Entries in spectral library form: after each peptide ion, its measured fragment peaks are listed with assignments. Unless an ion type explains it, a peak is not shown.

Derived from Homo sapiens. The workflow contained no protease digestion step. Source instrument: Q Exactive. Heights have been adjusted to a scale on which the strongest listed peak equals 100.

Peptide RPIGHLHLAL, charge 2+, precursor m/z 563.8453
811.471: I = 100 [b7],
783.473: I = 56 [a7],
924.548: I = 47 [b8],
995.590: I = 39 [b9],
674.410: I = 31 [b6],
896.561: I = 19 [a8],
646.414: I = 11 [a6],
554.837: I = 8 [prec-H2O++],
561.326: I = 7 [b5],
453.284: I = 4 [y4],
793.461: I = 3 [b7-H2O],
185.129: I = 2 [y2-H2O],
132.102: I = 2 [y1]
Confidence: near certain